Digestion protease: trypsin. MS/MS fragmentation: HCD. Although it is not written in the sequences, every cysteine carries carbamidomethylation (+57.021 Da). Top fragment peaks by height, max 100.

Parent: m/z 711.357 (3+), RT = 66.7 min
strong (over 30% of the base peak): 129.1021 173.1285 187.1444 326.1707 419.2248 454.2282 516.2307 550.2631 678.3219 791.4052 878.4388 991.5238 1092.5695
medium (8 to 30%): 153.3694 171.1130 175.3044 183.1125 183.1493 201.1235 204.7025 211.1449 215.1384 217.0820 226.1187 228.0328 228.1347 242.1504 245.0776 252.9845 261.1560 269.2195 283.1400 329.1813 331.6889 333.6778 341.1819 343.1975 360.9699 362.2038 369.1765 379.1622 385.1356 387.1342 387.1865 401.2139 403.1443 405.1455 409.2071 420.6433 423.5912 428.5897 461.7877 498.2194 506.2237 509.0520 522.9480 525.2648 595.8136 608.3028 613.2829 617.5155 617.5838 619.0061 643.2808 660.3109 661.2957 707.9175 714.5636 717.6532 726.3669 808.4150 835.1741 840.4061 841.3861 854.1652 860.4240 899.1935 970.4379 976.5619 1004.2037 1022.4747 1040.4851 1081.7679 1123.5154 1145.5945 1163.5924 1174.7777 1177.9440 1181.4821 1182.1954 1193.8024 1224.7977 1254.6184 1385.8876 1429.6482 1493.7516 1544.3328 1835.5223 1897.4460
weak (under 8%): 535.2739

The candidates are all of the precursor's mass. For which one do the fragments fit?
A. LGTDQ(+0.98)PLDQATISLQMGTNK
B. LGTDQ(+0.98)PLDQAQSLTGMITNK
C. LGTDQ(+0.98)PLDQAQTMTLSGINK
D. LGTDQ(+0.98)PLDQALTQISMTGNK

LGTDQ(+0.98)PLDQATISLQMGTNK, labeled A. The b and y ions that match come to 18 for A, 11 for B, 10 for C and 14 for D.

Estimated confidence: confident
Annotated peaks: 878.44 = y8, 326.17 = int. PLD, 678.32 = y6, 419.22 = y4, 1092.57 = y10, 550.26 = y5, 454.23 = int. PLDQ, 516.23 = b5, 791.41 = y7, 991.52 = y9, 173.13 = int. IS-CO, 129.10 = y1-H2O, 187.14 = int. TI-CO, 261.16 = y2, 1123.52 = b11-H2O, 498.22 = b5-H2O, 661.30 = y6-NH3, 860.42 = y8-H2O, 660.31 = y6-H2O, 171.11 = b2, 329.18 = int. SLQ, 183.15 = int. PL-CO, 726.37 = b7, 201.12 = int. IS, 1040.49 = b10, 1145.59 = y11-H2O, 362.20 = y3, 217.08 = int. TD, 401.21 = y4-H2O, 525.26 = int. PLDQA, 211.14 = int. PL, 245.08 = int. DQ(+0.98), 403.14 = int. GTDQ(+0.98), 242.15 = int. LQ, 613.28 = b6, 841.39 = b8, 183.11 = int. IS-H2O, 369.18 = b4-H2O, 1163.59 = y11, 1254.62 = b12, 215.14 = int. TI, 387.19 = b4, 1022.47 = b10-H2O